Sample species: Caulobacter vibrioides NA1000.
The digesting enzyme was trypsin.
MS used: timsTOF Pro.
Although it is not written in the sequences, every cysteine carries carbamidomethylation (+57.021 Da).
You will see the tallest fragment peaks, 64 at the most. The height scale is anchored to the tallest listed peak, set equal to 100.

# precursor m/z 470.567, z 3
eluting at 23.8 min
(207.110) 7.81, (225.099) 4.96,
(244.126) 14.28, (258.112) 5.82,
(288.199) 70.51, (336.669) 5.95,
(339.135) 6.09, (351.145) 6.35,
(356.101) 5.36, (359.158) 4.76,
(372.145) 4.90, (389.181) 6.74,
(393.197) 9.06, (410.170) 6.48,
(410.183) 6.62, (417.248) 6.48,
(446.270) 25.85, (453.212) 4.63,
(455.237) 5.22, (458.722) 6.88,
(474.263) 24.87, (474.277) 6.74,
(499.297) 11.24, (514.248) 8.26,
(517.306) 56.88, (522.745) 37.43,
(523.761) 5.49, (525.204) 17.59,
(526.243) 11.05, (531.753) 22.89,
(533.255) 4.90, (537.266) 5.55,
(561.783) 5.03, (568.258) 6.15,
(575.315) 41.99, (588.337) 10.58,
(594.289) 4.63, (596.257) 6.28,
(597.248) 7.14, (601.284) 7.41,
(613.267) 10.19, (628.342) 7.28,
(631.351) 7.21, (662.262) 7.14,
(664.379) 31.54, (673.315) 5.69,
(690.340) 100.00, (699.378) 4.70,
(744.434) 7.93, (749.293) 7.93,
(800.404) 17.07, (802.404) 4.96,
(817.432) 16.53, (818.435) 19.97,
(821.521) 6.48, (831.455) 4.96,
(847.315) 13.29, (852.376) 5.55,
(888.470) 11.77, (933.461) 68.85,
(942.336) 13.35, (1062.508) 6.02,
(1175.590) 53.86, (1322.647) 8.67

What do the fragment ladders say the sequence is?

The 3+ precursor at m/z 470.567 corresponds to a neutral mass of 1408.679 Da.

y ladder as read from the C-terminus, with water plus a proton (19.018) as the base:
y2 288.199: +269.181 = possibly L/I + R (order not shown)
y3 417.248: +129.049 = E
y4 474.263: +57.015 = G
y5 575.315: +101.052 = T
y6 690.340: +115.025 = D
y7 818.435: +128.095 = K
y8 933.461: +115.026 = D
y9 1062.508: +129.047 = E
y10 1175.590: +113.082 = L/I
y11 1322.647: +147.057 = F
Final y -> MH+: 87.04 = S

The steps fix SFLEDKDTGE[gap 269.181], where a mass stands for residues that they leave open. Each L may be isoleucine.

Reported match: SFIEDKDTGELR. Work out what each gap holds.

LR accounts for the 269.181 gap (calc. 269.185).
Its calculated mass is 1408.683 Da, and the precursor gives 1408.679.

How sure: almost certain
Marked peaks:
207.110 → a2
288.199 → y2
336.669 → y6-H2O++
359.158 → internal-DKD
417.248 → y3
458.722 → y8-NH3++
474.263 → y4
522.745 → y9-H2O++
531.753 → y9++
575.315 → y5
673.315 → y6-NH3
690.340 → y6
818.435 → y7
933.461 → y8
1062.508 → y9
1175.590 → y10
1322.647 → y11